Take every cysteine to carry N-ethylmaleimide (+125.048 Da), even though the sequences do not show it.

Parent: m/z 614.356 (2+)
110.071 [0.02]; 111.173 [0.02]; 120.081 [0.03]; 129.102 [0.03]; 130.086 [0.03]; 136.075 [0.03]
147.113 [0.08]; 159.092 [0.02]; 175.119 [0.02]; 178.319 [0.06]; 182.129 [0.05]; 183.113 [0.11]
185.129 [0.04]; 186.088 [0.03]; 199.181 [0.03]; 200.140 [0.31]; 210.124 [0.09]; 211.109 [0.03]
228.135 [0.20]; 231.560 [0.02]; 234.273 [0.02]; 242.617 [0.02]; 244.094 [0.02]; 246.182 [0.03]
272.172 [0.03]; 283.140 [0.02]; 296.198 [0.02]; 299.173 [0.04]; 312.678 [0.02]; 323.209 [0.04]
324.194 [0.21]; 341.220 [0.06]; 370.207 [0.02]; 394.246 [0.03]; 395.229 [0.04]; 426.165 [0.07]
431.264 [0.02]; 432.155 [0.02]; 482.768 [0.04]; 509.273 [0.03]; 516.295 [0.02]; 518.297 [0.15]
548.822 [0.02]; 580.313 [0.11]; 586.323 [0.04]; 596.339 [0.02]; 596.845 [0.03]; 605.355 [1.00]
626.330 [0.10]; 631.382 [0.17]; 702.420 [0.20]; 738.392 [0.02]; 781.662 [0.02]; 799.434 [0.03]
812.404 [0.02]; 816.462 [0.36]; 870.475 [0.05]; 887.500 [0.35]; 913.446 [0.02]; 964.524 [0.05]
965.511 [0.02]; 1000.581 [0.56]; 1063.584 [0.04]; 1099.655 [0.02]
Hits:
  QVLANALSNAVK: 99%
Modifications: none
Calculated mass: 1226.6983 Da
Bond coverage: 10 of 11
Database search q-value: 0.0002
Peak identities: p-H2O 2+ at 605.355 | y10 at 1000.581 | y8 at 816.462 | y9 at 887.500 | a2 at 200.140 | b3-NH3 at 324.194 | y7 at 702.420 | b2 at 228.135 | y6 at 631.382 | y5 at 518.297 | b6-NH3 at 580.313 | b2-H2O at 210.124 | y1 at 147.113 | b3 at 341.220 | b10-H2O at 964.524 | y9-NH3 at 870.475 | b4-NH3 at 395.229 | int. LAN at 299.173 | b3-H2O at 323.209 | int. LA at 185.129 | y1-H2O at 129.102 | y8-NH3 at 799.434 | y1-NH3 at 130.086 | int. AN at 186.088 | b4-H2O at 394.246 | b2-NH3 at 211.109 | y2 at 246.182 | b5-NH3 at 509.273 | y11 at 1099.655 | y4 at 431.264 | b10-NH3 at 965.511 | int. LANA at 370.207

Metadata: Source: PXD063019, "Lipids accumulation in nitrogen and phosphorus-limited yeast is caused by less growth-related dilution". The study covers Yarrowia lipolytica and Rhodotorula toruloides. Recorded for this sample: strain: IFO0880; material: cells; method: label-free data-dependent acquisition, Orbitrap Fusion Lumos. Protease used: trypsin. The technique used to fragment the peptides was HCD.